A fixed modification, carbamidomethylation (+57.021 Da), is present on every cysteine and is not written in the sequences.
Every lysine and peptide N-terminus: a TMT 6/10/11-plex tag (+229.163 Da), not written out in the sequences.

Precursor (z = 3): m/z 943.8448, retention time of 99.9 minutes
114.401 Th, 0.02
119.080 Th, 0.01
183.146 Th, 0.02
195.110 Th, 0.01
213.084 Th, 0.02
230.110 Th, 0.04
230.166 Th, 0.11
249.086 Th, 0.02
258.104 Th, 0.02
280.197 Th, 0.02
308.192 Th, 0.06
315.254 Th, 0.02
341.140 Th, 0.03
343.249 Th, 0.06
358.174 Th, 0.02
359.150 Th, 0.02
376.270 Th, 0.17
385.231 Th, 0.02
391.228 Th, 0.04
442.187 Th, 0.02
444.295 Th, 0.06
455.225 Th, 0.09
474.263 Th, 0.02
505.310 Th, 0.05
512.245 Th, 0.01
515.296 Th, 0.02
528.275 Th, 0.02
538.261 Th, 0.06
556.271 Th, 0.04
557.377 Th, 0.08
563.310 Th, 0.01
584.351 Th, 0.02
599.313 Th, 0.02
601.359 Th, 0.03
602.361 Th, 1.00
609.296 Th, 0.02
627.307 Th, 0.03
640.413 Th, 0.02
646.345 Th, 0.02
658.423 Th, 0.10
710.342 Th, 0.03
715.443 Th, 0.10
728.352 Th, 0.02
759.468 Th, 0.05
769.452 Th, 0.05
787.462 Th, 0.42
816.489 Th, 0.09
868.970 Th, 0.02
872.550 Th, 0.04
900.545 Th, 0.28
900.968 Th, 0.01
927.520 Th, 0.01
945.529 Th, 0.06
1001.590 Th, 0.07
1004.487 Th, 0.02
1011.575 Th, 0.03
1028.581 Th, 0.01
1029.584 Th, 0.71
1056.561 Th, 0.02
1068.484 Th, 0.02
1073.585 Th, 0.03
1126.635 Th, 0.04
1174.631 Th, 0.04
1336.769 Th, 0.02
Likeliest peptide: ITLTEIEPPLM[Oxidation]TATQETIPEK [very strong]
PTMs: oxidation on M11
Theoretical neutral mass: 2828.5499 Da
Error: -13.2 ppm
Bond coverage: 17 of 20
Protein match: Reticulon-1 (Rtn1, Q8K0T0)
Protein's organism: Mus musculus
Observed mass: 2828.513 Da
Peaks accounted for:
195.110  internal-PP
230.110  internal-TQ
230.166  cleaved tag
249.086  internal-M[Oxidation]T
258.104  internal-QE
308.192  internal-PPL
315.254  a1
341.140  internal-TQE-H2O
343.249  b1
358.174  internal-PLM[Oxidation]
359.150  internal-TQE
376.270  y1
444.295  b2
455.225  internal-PPLM[Oxidation]
505.310  y2
556.271  internal-PPLM[Oxidation]T
557.377  b3
584.351  y3-H2O
602.361  y3
627.307  internal-PPLM[Oxidation]TA
640.413  b4-H2O
658.423  b4
715.443  y4
759.468  a5
769.452  b5-H2O
787.462  b5
816.489  y5
868.970  y14-CH4SO²⁺
872.550  a6
900.545  b6
900.968  y14²⁺
927.520  y6-H2O
945.529  y6
1001.590  a7
1011.575  b7-H2O
1029.584  b7
1056.561  y7-NH3
1073.585  y7
1126.635  b8
1174.631  y8
1336.769  b10

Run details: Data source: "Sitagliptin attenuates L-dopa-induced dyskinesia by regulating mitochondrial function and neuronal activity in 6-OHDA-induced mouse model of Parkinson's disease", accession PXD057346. Origin (species): Mus musculus. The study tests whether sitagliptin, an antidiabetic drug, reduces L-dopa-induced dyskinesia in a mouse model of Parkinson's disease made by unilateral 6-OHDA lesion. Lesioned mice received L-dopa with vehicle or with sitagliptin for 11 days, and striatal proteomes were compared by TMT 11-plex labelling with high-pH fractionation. Sample details: run type: fraction series; material: striatum; mixed conditions: vehicle + L-dopa and sitagliptin + L-dopa; fraction: fraction 01. Digestion of the proteins employed trypsin. Mass spectrometer: Orbitrap Exploris 240. Fragmentation method: HCD.